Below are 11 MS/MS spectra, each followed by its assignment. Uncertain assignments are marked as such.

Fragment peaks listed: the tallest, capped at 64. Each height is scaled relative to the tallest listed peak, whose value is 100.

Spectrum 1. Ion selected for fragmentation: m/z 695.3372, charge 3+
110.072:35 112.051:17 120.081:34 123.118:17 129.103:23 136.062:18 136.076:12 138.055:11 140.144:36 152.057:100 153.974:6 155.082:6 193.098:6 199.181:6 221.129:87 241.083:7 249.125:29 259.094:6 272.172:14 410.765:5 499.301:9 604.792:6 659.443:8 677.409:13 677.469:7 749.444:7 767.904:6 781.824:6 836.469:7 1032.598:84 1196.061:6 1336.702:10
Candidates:
* TFMGNNN[+0.9840]GNTPVSHLLNPR, 0.55
* TFMGNN[+0.9840]NGNTPVSHLLNPR, 0.10
* TFMGN[+0.9840]NNGNTPVSHLLNPR, 0.10
* TFMGNNNGN[+0.9840]TPVSHLLNPR, 0.10
* none of these, 0.15
Fragment ions under the best match: 272.172 y_2, 499.301 y_4, 749.444 y_6, 836.469 y_7, 1032.598 y_9, 249.125 b_2, 221.129 a_2, 110.072 imm. H, 120.081 imm. F

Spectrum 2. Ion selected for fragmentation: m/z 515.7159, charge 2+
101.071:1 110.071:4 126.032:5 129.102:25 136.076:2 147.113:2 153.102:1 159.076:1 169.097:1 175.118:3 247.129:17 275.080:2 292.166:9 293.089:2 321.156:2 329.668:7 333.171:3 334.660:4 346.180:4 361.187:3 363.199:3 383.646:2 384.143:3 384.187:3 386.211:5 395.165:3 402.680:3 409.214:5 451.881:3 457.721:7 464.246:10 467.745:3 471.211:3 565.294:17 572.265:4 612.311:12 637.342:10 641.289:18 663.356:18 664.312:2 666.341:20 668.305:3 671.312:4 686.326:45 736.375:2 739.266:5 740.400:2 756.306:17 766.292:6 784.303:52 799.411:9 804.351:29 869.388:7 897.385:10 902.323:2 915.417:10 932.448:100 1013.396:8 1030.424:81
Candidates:
* KYS[+79.9663]TSHLD, 0.98
Formula: C41H64N11O18P; Precursor mass error: +0.4 ppm; Backbone bonds with an ion: 6 of 7
Fragment ions: 247.129 y_2, 384.187 y_3, 572.265 y_5, 739.266 y_6, 902.323 y_7, 292.166 b_2, 784.303 b_6, 897.385 b_7, 641.289 y_6-H3PO4, 804.351 y_7-H3PO4, 402.680 y_7-H3PO4^2+, 361.187 b_3-H3PO4, 686.326 b_6-H3PO4, 766.292 b_6-H2O, 383.646 b_6-H2O^2+, 384.143 b_6-NH3^2+, 799.411 b_7-H3PO4, 756.306 a_6, 869.388 a_7, 1030.424 precursor, 110.071 imm. H, 136.076 imm. Y

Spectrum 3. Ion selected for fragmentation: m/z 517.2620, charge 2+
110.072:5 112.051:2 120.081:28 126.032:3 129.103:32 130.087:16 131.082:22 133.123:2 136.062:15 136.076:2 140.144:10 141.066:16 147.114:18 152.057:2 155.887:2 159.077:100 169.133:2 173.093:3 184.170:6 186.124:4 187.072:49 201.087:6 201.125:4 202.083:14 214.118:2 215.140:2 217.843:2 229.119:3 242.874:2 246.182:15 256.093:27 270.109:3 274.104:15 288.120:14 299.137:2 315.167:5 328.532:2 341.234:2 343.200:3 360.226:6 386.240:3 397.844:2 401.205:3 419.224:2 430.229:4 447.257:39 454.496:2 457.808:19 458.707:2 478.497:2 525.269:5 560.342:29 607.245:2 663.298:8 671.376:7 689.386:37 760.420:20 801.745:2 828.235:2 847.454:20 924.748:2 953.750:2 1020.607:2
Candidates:
* DASAELSNVK, 0.99
Formula: C42H72N12O18; Precursor mass error: +0.7 ppm; Backbone bonds with an ion: 8 of 9
Fragment ions: 147.114 y_1, 246.182 y_2, 360.226 y_3, 447.257 y_4, 560.342 y_5, 689.386 y_6, 760.420 y_7, 847.454 y_8, 187.072 b_2, 274.104 b_3, 129.103 y_1-H2O, 130.087 y_1-NH3, 343.200 y_3-NH3, 430.229 y_4-NH3, 671.376 y_6-H2O, 256.093 b_3-H2O, 159.077 a_2, 173.093 AE-CO internal, 186.124 NV-CO internal, 201.087 AE internal, 201.125 LS internal, 202.083 SN internal, 214.118 NV internal, 270.109 SAE-H2O internal, 288.120 SAE internal, 315.167 LSN internal, 401.205 SAEL internal

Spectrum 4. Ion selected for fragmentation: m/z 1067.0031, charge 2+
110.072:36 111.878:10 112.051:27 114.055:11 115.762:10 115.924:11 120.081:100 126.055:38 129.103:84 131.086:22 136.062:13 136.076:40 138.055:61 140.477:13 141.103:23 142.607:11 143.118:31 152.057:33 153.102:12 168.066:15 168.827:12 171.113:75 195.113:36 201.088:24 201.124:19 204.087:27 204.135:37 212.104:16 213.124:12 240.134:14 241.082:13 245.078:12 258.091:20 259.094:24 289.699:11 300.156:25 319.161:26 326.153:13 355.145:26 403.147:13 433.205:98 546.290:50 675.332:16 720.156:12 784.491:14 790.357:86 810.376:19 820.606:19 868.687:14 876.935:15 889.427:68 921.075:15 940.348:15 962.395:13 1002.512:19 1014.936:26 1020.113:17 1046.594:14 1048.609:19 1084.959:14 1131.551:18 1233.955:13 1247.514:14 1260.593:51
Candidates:
* VAETGEDGLEELVDELNDGK with an M+1 precursor, 0.99
Formula: C88H142N22O39; Backbone bonds with an ion: 12 of 19
Fragment ions: 204.135 y_2, 319.161 y_3, 433.205 y_4, 546.290 y_5, 675.332 y_6, 790.357 y_7, 889.427 y_8, 1002.512 y_9, 1131.551 y_10, 1260.593 y_11, 171.113 b_2, 300.156 b_3, 129.103 y_1-H2O, 153.102 b_2-H2O, 143.118 a_2, 403.147 TGED internal

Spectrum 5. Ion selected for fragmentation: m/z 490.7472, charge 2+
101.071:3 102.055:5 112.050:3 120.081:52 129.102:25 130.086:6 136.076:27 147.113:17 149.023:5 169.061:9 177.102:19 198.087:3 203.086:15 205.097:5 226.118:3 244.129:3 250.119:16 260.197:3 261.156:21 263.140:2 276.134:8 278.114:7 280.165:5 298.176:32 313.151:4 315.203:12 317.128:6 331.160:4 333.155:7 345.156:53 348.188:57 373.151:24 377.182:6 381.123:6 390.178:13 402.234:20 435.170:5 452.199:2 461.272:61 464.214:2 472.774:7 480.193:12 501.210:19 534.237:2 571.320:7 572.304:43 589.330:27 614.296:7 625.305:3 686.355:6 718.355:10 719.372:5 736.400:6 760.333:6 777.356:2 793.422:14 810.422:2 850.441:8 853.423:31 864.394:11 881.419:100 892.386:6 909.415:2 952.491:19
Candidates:
* EGGFQLSNK with an M+1 precursor, 0.99
Formula: C42H66N12O15; Backbone bonds with an ion: 8 of 8
Fragment ions: 147.113 y_1, 261.156 y_2, 348.188 y_3, 461.272 y_4, 589.330 y_5, 736.400 y_6, 793.422 y_7, 850.441 y_8, 129.102 y_1-H2O, 130.086 y_1-NH3, 244.129 y_2-NH3, 331.160 y_3-NH3, 571.320 y_5-H2O, 572.304 y_5-NH3, 719.372 y_6-NH3, 169.061 b_2-H2O, 373.151 b_4-H2O, 501.210 b_5-H2O, 614.296 b_6-H2O, 102.055 a_1, 177.102 GF-CO internal, 205.097 GF internal, 276.134 FQ internal, 333.155 GFQ internal, 390.178 GGFQ internal, 101.071 imm. Q, 120.081 imm. F

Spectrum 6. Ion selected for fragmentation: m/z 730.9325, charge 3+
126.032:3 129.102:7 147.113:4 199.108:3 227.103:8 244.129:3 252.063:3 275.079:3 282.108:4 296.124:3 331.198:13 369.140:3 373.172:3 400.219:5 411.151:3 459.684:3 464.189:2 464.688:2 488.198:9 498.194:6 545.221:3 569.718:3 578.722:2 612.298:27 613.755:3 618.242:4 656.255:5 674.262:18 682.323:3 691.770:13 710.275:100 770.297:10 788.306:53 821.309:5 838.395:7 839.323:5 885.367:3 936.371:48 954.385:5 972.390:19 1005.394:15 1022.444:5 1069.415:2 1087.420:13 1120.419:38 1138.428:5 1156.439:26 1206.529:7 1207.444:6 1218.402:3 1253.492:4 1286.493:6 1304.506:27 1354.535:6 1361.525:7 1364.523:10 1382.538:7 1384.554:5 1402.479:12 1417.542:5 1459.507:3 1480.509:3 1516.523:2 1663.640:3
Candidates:
* KDEDGEGGPSDS[+79.9663]PEPDS[+79.9663]PSK with an M+1 precursor, 0.98
Formula: C81H126N22O45P2; Backbone bonds with an ion: 15 of 19
Fragment ions: 147.113 y_1, 331.198 y_3, 498.194 y_4, 710.275 y_6, 839.323 y_7, 936.371 y_8, 1218.402 y_10, 1402.479 y_12, 1459.507 y_13, 1516.523 y_14, 244.129 b_2, 373.172 b_3, 488.198 b_4, 545.221 b_5, 674.262 b_6, 788.306 b_8, 972.390 b_10, 1087.420 b_11, 1480.509 b_14, 129.102 y_1-H2O, 400.219 y_4-H3PO4, 612.298 y_6-H3PO4, 821.309 y_7-H2O, 838.395 y_8-H3PO4, 459.684 y_8-H2O^2+, 1005.394 y_9-H3PO4, 1120.419 y_10-H3PO4, 1207.444 y_11-H3PO4, 1304.506 y_12-H3PO4, 1361.525 y_13-H3PO4, 227.103 b_2-NH3, 656.255 b_6-H2O, 770.297 b_8-H2O, 954.385 b_10-H2O, 1069.415 b_11-H2O, 1156.439 b_12-H3PO4, 578.722 b_12-H3PO4^2+, 1253.492 b_13-H3PO4, 1382.538 b_14-H3PO4, 691.770 b_14-H3PO4^2+

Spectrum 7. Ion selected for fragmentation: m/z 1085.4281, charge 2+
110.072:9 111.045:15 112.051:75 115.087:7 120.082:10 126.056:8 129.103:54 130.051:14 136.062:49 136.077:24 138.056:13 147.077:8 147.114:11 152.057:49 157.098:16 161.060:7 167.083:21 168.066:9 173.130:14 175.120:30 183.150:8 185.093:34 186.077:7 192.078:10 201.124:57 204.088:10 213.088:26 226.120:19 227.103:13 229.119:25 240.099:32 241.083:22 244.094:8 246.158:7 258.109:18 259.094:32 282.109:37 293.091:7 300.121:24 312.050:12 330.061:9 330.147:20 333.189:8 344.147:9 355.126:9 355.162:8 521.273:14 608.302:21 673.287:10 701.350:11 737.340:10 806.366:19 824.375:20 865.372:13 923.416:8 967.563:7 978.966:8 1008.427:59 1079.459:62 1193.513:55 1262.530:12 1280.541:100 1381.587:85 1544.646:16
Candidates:
* DIDPSYTSNAS[+79.9663]DSESSTSAR, 0.60
* DIDPSYTSNASDS[+79.9663]ESSTSAR, 0.35
The fragments leave the site open.
Fragment ions under the best match: 175.120 y_1, 246.158 y_2, 333.189 y_3, 521.273 y_5, 608.302 y_6, 737.340 y_7, 824.375 y_8, 229.119 b_2, 344.147 b_3, 806.366 y_8-H2O, 1008.427 y_10-H3PO4, 1079.459 y_11-H3PO4, 1193.513 y_12-H3PO4, 1280.541 y_13-H3PO4, 1381.587 y_14-H3PO4, 1544.646 y_15-H3PO4, 673.287 b_6-H2O, 201.124 a_2, 157.098 PS-CO internal, 167.083 PS-H2O internal, 185.093 PS internal, 213.088 DP internal, 282.109 DPS-H2O internal, 300.121 DPS internal, 136.077 imm. Y

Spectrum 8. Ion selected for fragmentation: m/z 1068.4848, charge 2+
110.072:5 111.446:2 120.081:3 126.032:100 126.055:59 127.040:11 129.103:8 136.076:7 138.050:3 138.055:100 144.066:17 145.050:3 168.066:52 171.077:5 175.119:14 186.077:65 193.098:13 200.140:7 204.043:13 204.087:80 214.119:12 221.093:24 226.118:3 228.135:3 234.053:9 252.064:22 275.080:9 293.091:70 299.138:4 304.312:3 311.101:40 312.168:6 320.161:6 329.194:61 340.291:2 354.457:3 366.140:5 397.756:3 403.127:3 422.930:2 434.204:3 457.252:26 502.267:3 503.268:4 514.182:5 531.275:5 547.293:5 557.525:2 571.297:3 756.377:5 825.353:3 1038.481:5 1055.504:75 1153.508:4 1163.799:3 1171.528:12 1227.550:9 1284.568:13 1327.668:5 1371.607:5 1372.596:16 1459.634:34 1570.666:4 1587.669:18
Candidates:
* GYVNIESSGGN[+0.9840]GNQGQNGAPGR with an M+2 precursor, 0.90
Formula: C85H132N30O35; Backbone bonds with an ion: 13 of 21
Fragment ions: 175.119 y_1, 329.194 y_3, 457.252 y_5, 571.297 y_6, 756.377 y_8, 1055.504 y_11, 1227.550 y_13, 1284.568 y_14, 1371.607 y_15, 1587.669 y_17, 221.093 b_2, 320.161 b_3, 434.204 b_4, 547.293 b_5, 312.168 y_3-NH3, 1038.481 y_11-NH3, 1153.508 y_12-NH3, 1570.666 y_17-NH3, 193.098 a_2, 226.118 GAP internal, 136.076 imm. Y

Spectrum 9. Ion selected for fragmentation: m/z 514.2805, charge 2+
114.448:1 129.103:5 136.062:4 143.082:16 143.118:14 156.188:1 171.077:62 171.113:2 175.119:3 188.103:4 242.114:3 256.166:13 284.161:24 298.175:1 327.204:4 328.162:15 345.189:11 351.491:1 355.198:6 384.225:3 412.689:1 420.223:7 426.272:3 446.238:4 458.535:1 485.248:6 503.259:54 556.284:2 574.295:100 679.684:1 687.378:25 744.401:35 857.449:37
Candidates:
* GLP[+15.9949]GIAGTP[+15.9949]GR, 0.75
* none of these, 0.25
Fragment ions: 175.119 y_1, 345.189 y_3, 446.238 y_4, 503.259 y_5, 574.295 y_6, 687.378 y_7, 744.401 y_8, 857.449 y_9, 171.113 b_2, 284.161 b_3, 328.162 y_3-NH3, 485.248 y_5-H2O, 556.284 y_6-H2O, 420.223 y_9-H2O^2+, 143.118 a_2, 256.166 a_3, 143.082 P[+15.9949]G-CO internal, 171.077 P[+15.9949]G internal, 355.198 P[+15.9949]GIA internal

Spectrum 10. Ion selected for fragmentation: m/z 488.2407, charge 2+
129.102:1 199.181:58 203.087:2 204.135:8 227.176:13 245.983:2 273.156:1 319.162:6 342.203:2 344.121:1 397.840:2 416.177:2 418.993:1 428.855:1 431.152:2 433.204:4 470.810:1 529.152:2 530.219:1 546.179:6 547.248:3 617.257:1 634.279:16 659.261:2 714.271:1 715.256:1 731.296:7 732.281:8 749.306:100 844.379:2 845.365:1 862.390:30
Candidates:
* IIDSNNN[+0.9840]GK, 0.99
Formula: C39H66N12O17; Precursor mass error: -0.0 ppm; Backbone bonds with an ion: 7 of 8
Fragment ions: 204.135 y_2, 319.162 y_3, 433.204 y_4, 547.248 y_5, 634.279 y_6, 749.306 y_7, 862.390 y_8, 227.176 b_2, 342.203 b_3, 129.102 y_1-H2O, 416.177 y_4-NH3, 530.219 y_5-NH3, 617.257 y_6-NH3, 731.296 y_7-H2O, 732.281 y_7-NH3, 844.379 y_8-H2O, 845.365 y_8-NH3, 199.181 a_2, 344.121 NNN[+0.9840] internal, 431.152 DSNN internal

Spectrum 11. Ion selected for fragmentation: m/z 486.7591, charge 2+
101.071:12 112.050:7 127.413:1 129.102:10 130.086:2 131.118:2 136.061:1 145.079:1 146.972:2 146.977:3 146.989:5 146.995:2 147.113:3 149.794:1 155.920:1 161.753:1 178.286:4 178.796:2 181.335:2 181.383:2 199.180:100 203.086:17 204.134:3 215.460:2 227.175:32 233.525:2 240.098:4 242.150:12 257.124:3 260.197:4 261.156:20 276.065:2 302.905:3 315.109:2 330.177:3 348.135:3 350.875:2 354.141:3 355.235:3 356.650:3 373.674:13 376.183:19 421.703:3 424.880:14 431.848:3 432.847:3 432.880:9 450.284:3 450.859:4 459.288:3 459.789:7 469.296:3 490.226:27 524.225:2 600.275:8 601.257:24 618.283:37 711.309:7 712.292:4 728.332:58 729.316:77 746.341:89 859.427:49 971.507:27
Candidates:
* LLQQNN[+0.9840]GGK, 0.50
* ILQQNN[+0.9840]GGK, 0.50
Mass alone cannot separate the I and L versions.
Fragment ions under the best match: 147.113 y_1, 204.134 y_2, 261.156 y_3, 376.183 y_4, 490.226 y_5, 618.283 y_6, 746.341 y_7, 373.674 y_7^2+, 859.427 y_8, 227.175 b_2, 355.235 b_3, 129.102 y_1-H2O, 130.086 y_1-NH3, 601.257 y_6-NH3, 729.316 y_7-NH3, 421.703 y_8-NH3^2+, 199.180 a_2, 242.150 LQ internal, 257.124 QQ internal, 101.071 imm. Q

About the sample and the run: Sample origin: Exaiptasia diaphana. The protein sample was treated with trypsin for digestion. The peak lists were processed by MaxQuant, which moves fragments of known charge to their 1+ m/z.